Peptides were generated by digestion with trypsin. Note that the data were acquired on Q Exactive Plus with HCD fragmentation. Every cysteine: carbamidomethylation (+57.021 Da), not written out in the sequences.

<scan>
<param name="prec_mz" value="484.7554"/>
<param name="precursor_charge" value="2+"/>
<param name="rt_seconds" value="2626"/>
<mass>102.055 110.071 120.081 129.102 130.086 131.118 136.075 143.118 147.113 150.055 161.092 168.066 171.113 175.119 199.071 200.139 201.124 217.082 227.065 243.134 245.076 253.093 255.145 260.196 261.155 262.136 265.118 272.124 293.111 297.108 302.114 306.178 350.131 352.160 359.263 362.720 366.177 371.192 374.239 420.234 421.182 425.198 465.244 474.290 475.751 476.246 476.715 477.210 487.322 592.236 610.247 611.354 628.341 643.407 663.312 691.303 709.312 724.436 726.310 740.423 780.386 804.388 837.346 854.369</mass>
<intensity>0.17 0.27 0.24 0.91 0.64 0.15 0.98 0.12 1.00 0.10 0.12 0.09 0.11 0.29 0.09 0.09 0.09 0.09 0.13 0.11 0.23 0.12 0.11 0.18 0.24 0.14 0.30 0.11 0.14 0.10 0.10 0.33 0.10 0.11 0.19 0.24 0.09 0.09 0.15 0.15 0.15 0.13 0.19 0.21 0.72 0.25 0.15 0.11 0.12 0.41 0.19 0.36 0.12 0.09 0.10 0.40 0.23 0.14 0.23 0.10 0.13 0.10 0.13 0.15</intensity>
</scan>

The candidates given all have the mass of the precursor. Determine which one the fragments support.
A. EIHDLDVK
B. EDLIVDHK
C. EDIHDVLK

C = EDIHDVLK. Match counts for b and y ions: 4 for A, 7 for B and 12 for C.

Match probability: 99%
Ions assigned:
a1 102.055
imm. H 110.071
y1-H2O 129.102
y1-NH3 130.086
y1 147.113
a2 217.082
b2-H2O 227.065
b2 245.076
int(HD) 253.093
y2 260.196
y5++ 306.178
int(HDV) 352.160
y3 359.263
y6++ 362.720
int(DIH) 366.177
y7++ 420.234
int(IHDV) 465.244
y4 474.290
prec-H2O++ 475.751
prec-NH3++ 476.246
b4-H2O 477.210
b5-H2O 592.236
b5 610.247
y5 611.354
b6-H2O 691.303
b6 709.312
y6 724.436
b7-H2O 804.388